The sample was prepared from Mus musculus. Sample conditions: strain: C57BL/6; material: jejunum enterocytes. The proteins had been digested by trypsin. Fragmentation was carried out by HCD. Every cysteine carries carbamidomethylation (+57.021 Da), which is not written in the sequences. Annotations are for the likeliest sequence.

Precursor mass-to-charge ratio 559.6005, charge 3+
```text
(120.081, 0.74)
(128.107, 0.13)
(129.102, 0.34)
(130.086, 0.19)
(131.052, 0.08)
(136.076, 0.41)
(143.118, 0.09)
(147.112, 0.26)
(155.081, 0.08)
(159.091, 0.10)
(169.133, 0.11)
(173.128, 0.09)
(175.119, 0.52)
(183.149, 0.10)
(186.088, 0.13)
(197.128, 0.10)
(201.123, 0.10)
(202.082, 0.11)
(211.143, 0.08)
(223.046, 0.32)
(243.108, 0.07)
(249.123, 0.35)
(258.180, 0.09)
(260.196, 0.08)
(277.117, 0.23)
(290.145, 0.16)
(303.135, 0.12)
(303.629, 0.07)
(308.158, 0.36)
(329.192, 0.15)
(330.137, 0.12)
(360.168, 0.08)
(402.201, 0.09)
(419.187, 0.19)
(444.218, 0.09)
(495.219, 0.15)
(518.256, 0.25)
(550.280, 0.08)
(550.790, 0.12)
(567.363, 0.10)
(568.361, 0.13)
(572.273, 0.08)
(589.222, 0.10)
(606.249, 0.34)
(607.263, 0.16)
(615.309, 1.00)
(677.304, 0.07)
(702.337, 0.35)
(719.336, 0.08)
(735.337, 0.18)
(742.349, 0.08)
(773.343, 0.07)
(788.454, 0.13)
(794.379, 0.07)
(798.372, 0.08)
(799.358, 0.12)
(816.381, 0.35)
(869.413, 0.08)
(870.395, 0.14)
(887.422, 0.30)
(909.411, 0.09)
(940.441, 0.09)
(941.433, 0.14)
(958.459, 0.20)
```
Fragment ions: y1 +R (175.119) | y2 +D (290.145) | y3 +E (419.187) | y4 +V (518.256) | y5 +P (615.309) | y5^2 (308.158) | y6 +S (702.337) | y7 +N (816.381) | y8 +A (887.422) | y8^2 (444.218) | y9 +A (958.459) | b2 +FE (277.117) | b5 +SNQ (606.249) | b6 +L (719.336) | y7-H2O (798.372) | y7-NH3 (799.358) | y8-H2O (869.413) | y8-NH3 (870.395) | y9-H2O (940.441) | y9-NH3 (941.433) | b5-NH3 (589.222) | b7-NH3 (773.343) | a2 (249.123) | internal-PV-CO (169.133) | internal-AN (186.088) | internal-PV (197.128) | internal-SN (202.082) | internal-NQ (243.108) | internal-SNQ (330.137) | F immonium (120.081)
Likeliest peptide: FESNQLAANSPVEDR
Probability correct: 0.99
Lower-ranked matches: none
Mods: none
Formula: C70H109N21O27
Calculated mass: 1675.7802 Da
Precursor error: -0.3 ppm
Matched intensity: 61%
Bond coverage: 11 of 14
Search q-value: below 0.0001
Protein match: [Pyruvate dehydrogenase [acetyl-transferring]]-phosphatase 2, mitochondrial (Pdp2, Q504M2)
Protein's organism: Mus musculus
Stretches of unproven order: F1-E2, S3-Q5